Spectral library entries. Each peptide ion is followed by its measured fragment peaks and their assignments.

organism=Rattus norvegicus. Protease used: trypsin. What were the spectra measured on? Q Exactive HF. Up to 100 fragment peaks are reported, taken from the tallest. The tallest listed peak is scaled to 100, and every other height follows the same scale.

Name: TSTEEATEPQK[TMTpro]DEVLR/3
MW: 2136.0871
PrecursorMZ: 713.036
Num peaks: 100
116.071 4
140.071 2
143.081 7
155.081 1 internal AT-H2O
161.092 12 a2
171.076 8 b2-H2O
173.092 1 internal AT
175.119 7 y1
185.092 2
189.087 8 b2
201.087 1 internal EA
203.103 8 internal TE-CO
213.087 5 internal TE-H2O
226.118 2 internal PQ
228.098 1
230.170 2
231.097 10 internal TE
233.180 1
241.082 2 internal EE-H2O
254.114 6
259.092 3 internal EE
272.124 7 b3-H2O
282.108 2
284.124 3
288.203 2 y2
300.119 3
305.215 1 intact tag
312.119 2 internal EEA-H2O
323.225 1
330.130 2 internal EEA
342.130 4 internal TEE-H2O
360.140 5 internal TEE
383.156 3
387.271 3 y3
395.156 3
401.167 3 b4-H2O
411.151 1
413.167 2
419.177 2 b4
431.177 2 internal TEEA
496.204 1
512.199 2
514.215 1
516.314 12 y4
530.211 2 b5-H2O
548.220 1 b5
583.235 2
601.246 1 b6-H2O
631.341 4 y5
773.447 4 internal PQK[TMTpro]D
902.491 4 internal PQK[TMTpro]DE
1001.560 2 internal PQK[TMTpro]DEV
1003.536 1
1063.643 4 y6
1074.574 2
1111.592 2
1114.640 1
1128.618 10
1132.632 15
1157.619 2
1191.701 3 y7
1203.614 2
1243.664 2
1257.661 3
1261.675 2
1264.689 1
1271.731 3 y8-NH3
1288.754 100 y8
1358.709 6
1362.722 10
1399.787 6 y9-H2O
1415.743 1
1417.797 20 y9
1429.745 7
1433.760 11
1474.818 1
1500.833 3 y10-H2O
1518.844 45 y10
1540.776 3
1544.790 3
1558.787 6
1561.799 9
1571.868 6 y11-H2O
1589.881 50 y11
1673.831 1
1682.902 1
1687.829 3
1691.843 5
1700.912 12 y12-H2O
1718.923 39 y12
1788.877 2
1791.890 3
1811.938 2
1829.955 8 y13-H2O
1847.966 20 y13
1931.005 3 y14-H2O
1949.014 14 y14
1979.072 1
2036.045 2 y15
2137.182 1
How sure: secure, 99%